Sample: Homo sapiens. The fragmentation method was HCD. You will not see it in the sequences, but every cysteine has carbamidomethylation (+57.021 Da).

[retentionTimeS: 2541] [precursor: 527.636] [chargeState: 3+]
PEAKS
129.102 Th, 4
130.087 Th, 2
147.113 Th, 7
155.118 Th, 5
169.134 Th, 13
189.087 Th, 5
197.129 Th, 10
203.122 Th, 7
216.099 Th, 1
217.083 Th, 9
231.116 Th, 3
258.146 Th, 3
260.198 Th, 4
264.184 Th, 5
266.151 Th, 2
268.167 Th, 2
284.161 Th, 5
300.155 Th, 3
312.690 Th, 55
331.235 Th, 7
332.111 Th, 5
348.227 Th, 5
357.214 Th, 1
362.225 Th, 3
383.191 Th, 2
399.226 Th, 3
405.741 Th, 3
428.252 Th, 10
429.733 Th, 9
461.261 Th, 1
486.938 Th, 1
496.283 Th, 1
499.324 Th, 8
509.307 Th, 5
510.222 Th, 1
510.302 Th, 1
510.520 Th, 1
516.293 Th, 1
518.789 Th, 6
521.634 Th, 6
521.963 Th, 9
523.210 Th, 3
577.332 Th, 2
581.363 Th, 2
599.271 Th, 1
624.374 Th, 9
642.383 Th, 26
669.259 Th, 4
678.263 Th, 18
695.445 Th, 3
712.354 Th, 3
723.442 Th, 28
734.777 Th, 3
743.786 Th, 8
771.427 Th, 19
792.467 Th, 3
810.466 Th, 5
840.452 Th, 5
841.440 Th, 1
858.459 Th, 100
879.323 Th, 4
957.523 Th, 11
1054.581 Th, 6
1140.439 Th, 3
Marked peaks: 147.113: y1 +K | 260.198: y2 +I | 331.235: y3 +A | 264.184: y5++ +PV | 642.383: y6 +D | 771.427: y7 +E | 858.459: y8 +S | 429.733: y8++ | 957.523: y9 +V | 1054.581: y10 +P | 577.332: y11++ +V | 258.146: b2 +KE | 428.252: b4 +GL | 624.374: b6 +VP | 312.690: b6++ | 723.442: b7 +V | 362.225: b7++ | 810.466: b8 +S | 405.741: b8++ | 129.102: y1-H2O | 130.087: y1-NH3 | 840.452: y8-H2O | 841.440: y8-NH3 | 518.789: y10-H2O++ | 509.307: b5-H2O | 792.467: b8-H2O | 461.261: b9-H2O++ | 695.445: a7 | 521.634: precursor-H2O+++ | 521.963: precursor-NH3+++ | 169.134: internal-VP-CO | 189.087: internal-SE-CO | 197.129: internal-VP | 217.083: internal-SE | 266.151: internal-PVS-H2O | 268.167: internal-PVA | 284.161: internal-PVS | 300.155: internal-EGL | 332.111: internal-SED | 383.191: internal-DPVA | 399.226: internal-EGLV
Match: KEGLVPVSEDPVAIK (99%)
PTMs: none
Monoisotopic mass: 1579.8821 Da
Intensity explained: 83%
Neutral mass: 1579.886 Da
Order not fixed by the main ion series: K1-E2, G3-L4, P11-V12